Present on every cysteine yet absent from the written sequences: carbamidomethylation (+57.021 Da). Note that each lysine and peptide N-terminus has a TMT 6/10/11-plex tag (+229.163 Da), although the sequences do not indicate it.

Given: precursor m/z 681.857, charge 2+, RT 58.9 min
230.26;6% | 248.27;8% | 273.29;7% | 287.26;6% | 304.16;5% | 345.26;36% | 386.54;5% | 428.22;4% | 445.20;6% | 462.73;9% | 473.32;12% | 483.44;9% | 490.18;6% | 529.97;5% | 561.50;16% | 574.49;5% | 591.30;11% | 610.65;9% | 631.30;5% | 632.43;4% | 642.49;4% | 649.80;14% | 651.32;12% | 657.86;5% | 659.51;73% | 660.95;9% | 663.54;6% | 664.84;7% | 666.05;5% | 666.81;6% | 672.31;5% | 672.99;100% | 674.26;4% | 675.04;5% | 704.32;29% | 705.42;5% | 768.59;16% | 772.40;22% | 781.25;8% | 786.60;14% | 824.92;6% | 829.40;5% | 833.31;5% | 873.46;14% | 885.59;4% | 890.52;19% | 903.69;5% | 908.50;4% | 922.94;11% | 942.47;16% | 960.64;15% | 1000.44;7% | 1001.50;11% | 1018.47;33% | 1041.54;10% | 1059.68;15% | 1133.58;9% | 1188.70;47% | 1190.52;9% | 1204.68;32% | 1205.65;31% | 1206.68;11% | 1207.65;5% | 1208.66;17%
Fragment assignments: 304.16: y2 | 345.26: b1 | 445.20: a2 | 473.32: b2 | 490.18: y4 | 574.49: y5-NH3 | 591.30: y5 | 631.30: a4 | 642.49: b4-NH3 | 659.51: b4 | 672.99: precursor-H2O++ | 704.32: y6 | 705.42: y6 iso1 | 772.40: b5 | 873.46: b6 | 890.52: y8 | 942.47: b7-H2O | 960.64: b7 | 1000.44: y9-H2O | 1001.50: y9-NH3 | 1018.47: y9 | 1041.54: b8-H2O | 1059.68: b8 | 1188.70: b9
Likeliest peptide: DQGELTSVER (99%)
Mods: only the fixed ones
Monoisotopic mass: 1361.6990 Da
Cleavages seen: 8 of 9
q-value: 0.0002
Protein match: Phospholipase B-like (PAPYR_3919, A0ABQ8UKY2)
Taxon: Paratrimastix pyriformis

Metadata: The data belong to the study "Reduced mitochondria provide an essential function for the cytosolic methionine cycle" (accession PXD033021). The sample originates from Paratrimastix pyriformis. Recorded for this sample: material: cells; tmt channels: differential centrifugation subcellular fractions (LOPIT). The enzyme used for digestion was trypsin. Note that the data were acquired on Orbitrap Fusion with CID fragmentation. MS2 resolution: low (0.5 m/z tolerance).